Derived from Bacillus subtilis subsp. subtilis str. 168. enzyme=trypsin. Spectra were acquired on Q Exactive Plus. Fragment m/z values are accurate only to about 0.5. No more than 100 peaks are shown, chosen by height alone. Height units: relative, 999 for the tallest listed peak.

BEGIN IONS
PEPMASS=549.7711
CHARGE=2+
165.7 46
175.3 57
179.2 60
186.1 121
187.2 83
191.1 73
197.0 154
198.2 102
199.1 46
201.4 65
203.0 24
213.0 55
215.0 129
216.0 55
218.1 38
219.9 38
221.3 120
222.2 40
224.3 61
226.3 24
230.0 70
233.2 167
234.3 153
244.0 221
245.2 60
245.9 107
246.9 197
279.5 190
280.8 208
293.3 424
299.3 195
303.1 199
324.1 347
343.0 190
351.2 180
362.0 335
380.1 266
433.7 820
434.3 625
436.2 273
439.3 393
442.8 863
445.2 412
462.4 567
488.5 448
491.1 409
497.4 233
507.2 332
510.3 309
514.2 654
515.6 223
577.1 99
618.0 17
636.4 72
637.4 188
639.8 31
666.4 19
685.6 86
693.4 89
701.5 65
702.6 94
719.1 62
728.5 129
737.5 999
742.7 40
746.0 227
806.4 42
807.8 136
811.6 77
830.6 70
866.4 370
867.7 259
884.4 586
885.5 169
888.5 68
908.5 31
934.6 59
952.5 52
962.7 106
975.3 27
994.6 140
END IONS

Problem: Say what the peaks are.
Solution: 197.0 [b2-18], 215.0 [b2], 362.0 [b3], 442.8 [y8^2], 445.2 [b4-18], 636.4 [y6], 737.5 [y7], 884.4 [y8], 885.5 [y8 13C], 934.6 [b9-18], 952.5 [b9]

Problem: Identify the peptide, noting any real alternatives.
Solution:
1. DVM(+15.99)TSTLTSK (probable)

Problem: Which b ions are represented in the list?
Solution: b2, b3 and b9.

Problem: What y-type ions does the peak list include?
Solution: y6, y7 and y8.

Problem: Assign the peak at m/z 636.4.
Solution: The peak at m/z 636.4 is assigned to y6, which represents the last 6 residues (STLTSK), charge 1+.

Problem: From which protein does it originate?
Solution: Phosphate acyltransferase (plsX, P71018), residues 248 to 257.